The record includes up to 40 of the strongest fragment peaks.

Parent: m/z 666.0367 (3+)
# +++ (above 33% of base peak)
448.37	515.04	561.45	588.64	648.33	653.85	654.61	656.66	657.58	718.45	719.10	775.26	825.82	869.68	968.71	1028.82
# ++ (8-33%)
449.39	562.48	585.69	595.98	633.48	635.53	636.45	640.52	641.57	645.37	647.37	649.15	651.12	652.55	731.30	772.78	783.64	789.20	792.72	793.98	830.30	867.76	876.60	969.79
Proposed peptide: ELGLVDELVPAEAVLTTAR - 0.90
Bonds covered: 7 of 18
Residues whose order the peaks leave open: E1-L4, V5-L8, P10-E12, A13-V14, T17-R19
Annotated peaks:
y4	448.37
y5	561.45
y10	1028.82
y10^2	515.04
y15^2	792.72
b8	869.68
b9	968.71
b12^2	633.48
b14^2	718.45
b15^2	775.26
b16^2	825.82
y15-H2O^2	783.64
y4 13C	449.39
y5 13C	562.48
b9 13C	969.79

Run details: Sample: Selaginella moellendorffii. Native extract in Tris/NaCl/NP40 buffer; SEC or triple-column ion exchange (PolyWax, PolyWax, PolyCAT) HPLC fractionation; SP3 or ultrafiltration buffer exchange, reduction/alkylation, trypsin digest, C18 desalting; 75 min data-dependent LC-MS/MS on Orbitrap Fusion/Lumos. The sample: run type: fraction series; material: green tissue; extract: native protein extract, size exclusion chromatography; fraction: SEC fraction 20. For digestion, trypsin was used. The mass spectrometer was Orbitrap Fusion Lumos. Fragment masses are of low resolution, good to about 0.5 m/z.